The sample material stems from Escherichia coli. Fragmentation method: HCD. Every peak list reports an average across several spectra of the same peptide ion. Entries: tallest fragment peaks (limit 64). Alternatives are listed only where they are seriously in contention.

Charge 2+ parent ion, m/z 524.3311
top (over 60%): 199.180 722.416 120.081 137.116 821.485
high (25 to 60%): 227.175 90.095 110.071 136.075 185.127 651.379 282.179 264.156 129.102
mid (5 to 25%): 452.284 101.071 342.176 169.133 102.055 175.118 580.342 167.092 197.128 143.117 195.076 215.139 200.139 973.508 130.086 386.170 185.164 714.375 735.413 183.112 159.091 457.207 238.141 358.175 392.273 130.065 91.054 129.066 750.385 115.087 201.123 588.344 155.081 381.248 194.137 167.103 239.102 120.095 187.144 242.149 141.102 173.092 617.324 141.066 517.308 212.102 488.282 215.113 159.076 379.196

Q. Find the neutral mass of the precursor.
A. 1046.648 Da = 2 × (m/z − 1.00728).

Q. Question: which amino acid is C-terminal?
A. Arginine, written R.

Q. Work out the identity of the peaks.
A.
mz,ion
101.071,imm. Q
185.127,y1
199.180,a2
227.175,b2
242.149,internal-VAA
282.179,y2
342.176,internal-AAQA
381.248,y3
452.284,y4
580.342,y5
651.379,y6
722.416,y7
821.485,y8

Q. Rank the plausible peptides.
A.
1. LLVAAQAVPR(+10)	confident